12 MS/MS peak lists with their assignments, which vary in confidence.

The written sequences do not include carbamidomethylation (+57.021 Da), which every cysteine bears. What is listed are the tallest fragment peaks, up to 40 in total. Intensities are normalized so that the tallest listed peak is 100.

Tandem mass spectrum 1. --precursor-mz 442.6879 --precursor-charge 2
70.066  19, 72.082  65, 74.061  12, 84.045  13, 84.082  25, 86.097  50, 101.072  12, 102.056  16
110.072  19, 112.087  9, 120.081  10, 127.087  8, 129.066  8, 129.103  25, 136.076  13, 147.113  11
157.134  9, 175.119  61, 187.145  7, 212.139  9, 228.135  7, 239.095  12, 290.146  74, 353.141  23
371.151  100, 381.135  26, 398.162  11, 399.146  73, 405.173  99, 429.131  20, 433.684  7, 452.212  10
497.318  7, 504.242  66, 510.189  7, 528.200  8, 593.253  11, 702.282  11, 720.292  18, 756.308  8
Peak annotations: 72.082 V immonium; 101.072 a2; 112.087 R-NH3 immonium; 129.066 b2; 175.119 y1; 228.135 b3; 290.146 y2; 353.141 a4; 381.135 b4; 398.162 y7-H2O(2+); 405.173 y3; 433.684 p-H2O(2+); 504.242 y4; 756.308 y6
Peptide: AGVEVDDR plus an aluminium ion in place of three protons (+23.958 Da), site not determined
Estimated confidence: high

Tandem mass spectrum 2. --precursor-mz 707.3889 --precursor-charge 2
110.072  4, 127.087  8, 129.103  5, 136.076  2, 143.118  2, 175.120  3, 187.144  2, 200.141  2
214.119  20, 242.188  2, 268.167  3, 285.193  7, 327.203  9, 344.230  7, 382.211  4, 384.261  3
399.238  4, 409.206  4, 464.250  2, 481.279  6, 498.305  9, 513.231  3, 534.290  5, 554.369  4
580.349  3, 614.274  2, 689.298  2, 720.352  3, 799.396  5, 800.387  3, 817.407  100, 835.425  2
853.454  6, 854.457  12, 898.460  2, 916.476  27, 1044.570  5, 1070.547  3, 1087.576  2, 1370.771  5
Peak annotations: 129.103 y1-H2O; 214.119 b2; 285.193 int. LK[Carbamyl]; 327.203 b3; 384.261 int. LK[Carbamyl]V; 399.238 int. NLK[Carbamyl]; 409.206 y8(2+); 481.279 b4-NH3; 498.305 b4; 513.231 int. PGETQ; 534.290 y5; 580.349 b5-NH3; 720.352 y7; 799.396 y8-H2O; 800.387 y8-NH3; 817.407 y8; 898.460 y9-H2O; 916.476 y9; 1070.547 y10-NH3; 1087.576 y10
Peptide: VNLK[Carbamyl]VPGETQTGK
Estimated confidence: high
Modifications: carbamylation on K4 | Formula: C60H104N18O21 | Precursor mass error: +0.6 ppm | Matched intensity: 74%

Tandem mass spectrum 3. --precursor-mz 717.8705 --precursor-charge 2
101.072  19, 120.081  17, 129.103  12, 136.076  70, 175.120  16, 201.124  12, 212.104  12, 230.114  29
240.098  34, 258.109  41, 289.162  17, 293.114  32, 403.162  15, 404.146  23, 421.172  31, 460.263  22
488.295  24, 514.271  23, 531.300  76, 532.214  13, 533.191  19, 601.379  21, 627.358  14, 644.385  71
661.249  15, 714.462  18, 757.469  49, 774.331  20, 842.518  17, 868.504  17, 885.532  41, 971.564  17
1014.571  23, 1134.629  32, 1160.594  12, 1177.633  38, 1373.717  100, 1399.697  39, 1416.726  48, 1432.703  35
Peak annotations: 101.072 a1; 136.076 Y immonium; 175.120 y1; 230.114 a2; 240.098 b2-H2O; 258.109 b2; 289.162 y2; 293.114 int. EY; 403.162 b3-H2O; 404.146 b3-NH3; 421.172 b3; 460.263 y3; 514.271 y4-NH3; 531.300 y4; 533.191 b4-NH3; 627.358 y5-NH3; 644.385 y5; 661.249 b5-NH3; 757.469 y6; 774.331 b6-NH3; 868.504 y7-NH3; 885.532 y7; 1014.571 y8; 1177.633 y9
Peptide: QEYEQLIAK[Carbamyl]NR
Estimated confidence: high
Modifications: carbamylation on K9 | Formula: C61H99N19O21 | Precursor mass error: +0.1 ppm | Matched intensity: 64%

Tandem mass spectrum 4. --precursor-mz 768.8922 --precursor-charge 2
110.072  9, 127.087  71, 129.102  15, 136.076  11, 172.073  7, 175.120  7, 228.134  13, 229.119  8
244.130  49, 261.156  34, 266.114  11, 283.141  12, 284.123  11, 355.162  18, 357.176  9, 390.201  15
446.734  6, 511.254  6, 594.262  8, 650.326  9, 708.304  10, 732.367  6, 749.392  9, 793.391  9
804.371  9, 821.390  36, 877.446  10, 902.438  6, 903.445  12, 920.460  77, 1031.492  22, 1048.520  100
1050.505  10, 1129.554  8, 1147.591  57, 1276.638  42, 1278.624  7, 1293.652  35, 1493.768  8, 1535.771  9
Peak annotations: 110.072 H immonium; 172.073 b2; 228.134 int. NL; 229.119 int. VE; 244.130 y2-NH3; 261.156 y2; 357.176 int. QVE; 390.201 y3; 594.262 b6; 650.326 int. PSHTNL; 708.304 b7; 793.391 a8; 804.371 b8-NH3; 821.390 b8; 902.438 b9-H2O; 903.445 b9-NH3; 920.460 b9; 1031.492 b10-NH3; 1048.520 b10; 1147.591 b11; 1276.638 b12
Peptide: GNPSHTNLVQVEK[Carbamyl]A
Estimated confidence: high
Modifications: carbamylation on K13 | Formula: C64H105N21O23 | Precursor mass error: +0.4 ppm | Matched intensity: 67%

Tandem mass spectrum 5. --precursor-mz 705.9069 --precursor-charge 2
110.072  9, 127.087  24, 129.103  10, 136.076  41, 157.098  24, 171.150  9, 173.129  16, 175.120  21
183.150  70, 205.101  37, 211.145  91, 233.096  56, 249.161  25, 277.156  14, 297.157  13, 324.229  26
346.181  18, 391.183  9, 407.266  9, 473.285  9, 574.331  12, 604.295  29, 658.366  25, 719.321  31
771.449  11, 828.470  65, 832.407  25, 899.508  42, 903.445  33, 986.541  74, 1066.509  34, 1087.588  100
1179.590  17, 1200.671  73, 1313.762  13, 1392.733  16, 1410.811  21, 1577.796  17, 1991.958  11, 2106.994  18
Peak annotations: 129.103 y1-H2O; 183.150 a2; 211.145 b2; 324.229 b3; 407.266 b4-H2O; 771.449 y7; 899.508 y9; 986.541 y10; 1087.588 y11; 1200.671 y12; 1410.811 p
Peptide: IPLTSGAVRPSQGK
Estimated confidence: high
Modifications: none | Formula: C61H107N19O19 | Precursor mass error: +0.1 ppm | Matched intensity: 44%

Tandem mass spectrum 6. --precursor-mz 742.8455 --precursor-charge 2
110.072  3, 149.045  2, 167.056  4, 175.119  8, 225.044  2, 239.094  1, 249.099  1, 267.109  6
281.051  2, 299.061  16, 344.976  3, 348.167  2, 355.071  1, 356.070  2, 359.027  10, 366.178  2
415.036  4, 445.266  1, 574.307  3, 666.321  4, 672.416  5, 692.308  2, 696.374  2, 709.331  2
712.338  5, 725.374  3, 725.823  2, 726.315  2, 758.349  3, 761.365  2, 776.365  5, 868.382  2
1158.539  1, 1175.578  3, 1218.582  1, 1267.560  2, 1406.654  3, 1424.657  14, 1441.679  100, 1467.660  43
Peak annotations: no assignments
Peptide: unassigned

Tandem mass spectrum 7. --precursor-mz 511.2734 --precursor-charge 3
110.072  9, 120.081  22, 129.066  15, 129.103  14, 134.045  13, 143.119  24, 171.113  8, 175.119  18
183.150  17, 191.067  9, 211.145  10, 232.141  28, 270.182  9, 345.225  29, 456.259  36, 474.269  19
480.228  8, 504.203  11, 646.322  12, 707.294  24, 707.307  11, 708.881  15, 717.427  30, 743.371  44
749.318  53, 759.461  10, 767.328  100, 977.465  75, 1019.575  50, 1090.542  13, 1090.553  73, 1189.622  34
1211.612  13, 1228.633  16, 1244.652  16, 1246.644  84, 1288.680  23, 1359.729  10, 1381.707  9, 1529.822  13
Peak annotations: 129.066 b2; 143.119 int. GI-CO; 171.113 int. GI; 175.119 y1; 183.150 int. LP-CO; 211.145 int. LP; 232.141 y2; 345.225 y3; 456.259 y4-H2O; 474.269 y4; 480.228 y9-H2O(2+); 504.203 int. PIPGD[Cation:Al]; 749.318 y7-H2O; 767.328 y7; 977.465 y9; 1090.553 y10; 1189.622 y11
Peptide: AGITVLPIPGDELGR and an aluminium ion in place of three protons (+23.958 Da), position not fixed by the fragments
Estimated confidence: high

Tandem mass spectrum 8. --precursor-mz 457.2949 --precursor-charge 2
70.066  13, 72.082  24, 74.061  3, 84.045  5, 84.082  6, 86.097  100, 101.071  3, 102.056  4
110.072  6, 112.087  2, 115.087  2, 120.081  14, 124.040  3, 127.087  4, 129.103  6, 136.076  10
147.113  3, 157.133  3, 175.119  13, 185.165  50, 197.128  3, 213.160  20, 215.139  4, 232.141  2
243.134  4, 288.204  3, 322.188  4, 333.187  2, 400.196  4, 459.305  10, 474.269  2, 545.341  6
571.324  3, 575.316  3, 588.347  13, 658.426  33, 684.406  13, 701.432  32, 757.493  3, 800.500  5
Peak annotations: 72.082 V immonium; 84.045 E-H2O immonium; 84.082 K-NH3 immonium; 86.097 L/I immonium; 102.056 E immonium; 112.087 R-NH3 immonium; 175.119 y1; 185.165 a2; 213.160 b2; 571.324 y5-NH3; 588.347 y5; 684.406 y6-NH3; 701.432 y6; 800.500 y7
Peptide: LVLGKEVR
Estimated confidence: very low
Also possible: IVIEIK[Carbamyl]R - very low
Another sequence also explains some of the peaks.

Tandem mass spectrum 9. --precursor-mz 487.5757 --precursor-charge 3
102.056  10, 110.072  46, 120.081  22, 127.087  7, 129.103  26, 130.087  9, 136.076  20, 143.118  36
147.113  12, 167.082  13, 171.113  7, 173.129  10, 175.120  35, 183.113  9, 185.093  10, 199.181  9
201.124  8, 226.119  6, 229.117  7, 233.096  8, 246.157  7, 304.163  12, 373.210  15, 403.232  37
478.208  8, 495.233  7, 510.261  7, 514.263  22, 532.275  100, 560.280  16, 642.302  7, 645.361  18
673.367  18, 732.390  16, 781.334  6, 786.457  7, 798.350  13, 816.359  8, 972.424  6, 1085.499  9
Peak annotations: 102.056 E immonium; 110.072 H immonium; 120.081 F immonium; 173.129 int. SI-CO; 175.120 y1; 183.113 int. SI-H2O; 201.124 int. SI; 229.117 int. EV; 304.163 y2; 403.232 y3; 478.208 b4-NH3; 495.233 b4; 514.263 y4-H2O; 532.275 y4; 642.302 b5; 645.361 y5; 732.390 y6; 798.350 b7-H2O; 816.359 b7
Peptide: GK[Carbamyl]HEFSSIEVER
Estimated confidence: high
Modifications: carbamylation on K2 | Formula: C62H97N19O22 | Precursor mass error: -0.2 ppm | Matched intensity: 61%

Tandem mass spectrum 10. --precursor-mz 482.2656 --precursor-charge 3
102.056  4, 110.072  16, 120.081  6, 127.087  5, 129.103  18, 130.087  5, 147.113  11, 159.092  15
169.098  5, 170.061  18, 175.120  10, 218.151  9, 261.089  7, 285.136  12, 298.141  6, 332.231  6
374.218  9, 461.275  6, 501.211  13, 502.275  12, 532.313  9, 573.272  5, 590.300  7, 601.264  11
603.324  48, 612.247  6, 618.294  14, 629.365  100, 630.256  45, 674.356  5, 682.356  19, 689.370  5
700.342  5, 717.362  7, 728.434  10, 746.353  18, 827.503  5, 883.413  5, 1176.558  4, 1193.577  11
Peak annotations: 102.056 E immonium; 129.103 y1-H2O; 130.087 y1-NH3; 147.113 y1; 261.089 b2; 298.141 int. PAE; 332.231 y3; 461.275 y4; 501.211 b4-H2O; 532.313 y5; 590.300 a5; 601.264 b5-NH3; 618.294 b5; 629.365 y6; 689.370 a6; 700.342 b6-NH3; 717.362 b6; 728.434 y7; 827.503 y8
Peptide: MESK[Carbamyl]VVVPAEGKK
Estimated confidence: low
Also possible: [Carbamyl]-MESKVVVPAEGKK - very low
The site of the modification is ambiguous.

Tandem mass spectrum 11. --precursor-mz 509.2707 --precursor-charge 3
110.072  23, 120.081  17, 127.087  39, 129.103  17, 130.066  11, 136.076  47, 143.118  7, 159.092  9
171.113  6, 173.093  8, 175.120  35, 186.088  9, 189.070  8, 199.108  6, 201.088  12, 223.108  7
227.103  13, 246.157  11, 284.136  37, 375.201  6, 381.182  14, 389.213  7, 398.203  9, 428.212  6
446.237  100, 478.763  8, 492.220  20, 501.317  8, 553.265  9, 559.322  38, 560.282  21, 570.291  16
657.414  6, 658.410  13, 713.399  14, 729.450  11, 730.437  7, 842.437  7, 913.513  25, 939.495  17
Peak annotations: 143.118 a2; 171.113 b2; 175.120 y1; 389.213 y3; 398.203 int. PEK[Carbamyl]; 428.212 b4; 446.237 y4; 478.763 y8(2+); 553.265 b6-NH3; 559.322 y5; 570.291 b6; 713.399 y6-NH3; 842.437 y7-NH3; 939.495 y8-NH3
Peptide: LGQEAAPEK[Carbamyl]LGVDR
Estimated confidence: high
Modifications: carbamylation on K9 | Formula: C64H108N20O23 | Precursor mass error: +0.4 ppm | Matched intensity: 41%

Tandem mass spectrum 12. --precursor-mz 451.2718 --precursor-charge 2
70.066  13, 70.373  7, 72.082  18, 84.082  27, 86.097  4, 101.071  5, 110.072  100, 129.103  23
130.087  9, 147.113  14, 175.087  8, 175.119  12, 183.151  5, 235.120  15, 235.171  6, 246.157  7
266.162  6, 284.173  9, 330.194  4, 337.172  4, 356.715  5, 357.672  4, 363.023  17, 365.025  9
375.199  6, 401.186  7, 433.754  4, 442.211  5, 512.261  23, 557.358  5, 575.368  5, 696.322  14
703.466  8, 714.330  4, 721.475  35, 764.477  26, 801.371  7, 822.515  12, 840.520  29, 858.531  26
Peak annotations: 70.066 P immonium; 72.082 V immonium; 84.082 K-NH3 immonium; 86.097 L/I immonium; 110.072 H immonium; 129.103 y1-H2O; 130.087 y1-NH3; 147.113 y1; 235.120 b2; 266.162 y2-H2O; 284.173 y2; 330.194 b3-H2O; 764.477 y6
Peptide: HPLVK[Carbamyl]HK
Estimated confidence: high
Modifications: carbamylation on K5 | Formula: C41H68N14O9 | Precursor mass error: -0.4 ppm | Matched intensity: 49%

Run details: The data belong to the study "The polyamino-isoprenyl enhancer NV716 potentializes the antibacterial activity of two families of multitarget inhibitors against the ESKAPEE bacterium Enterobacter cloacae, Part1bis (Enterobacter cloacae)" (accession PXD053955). Taxonomy: Enterobacter cloacae. Cleaved with trypsin. MS instrument: Q Exactive Plus. Where isotope peaks gave a fragment's charge, it was converted to its singly charged m/z.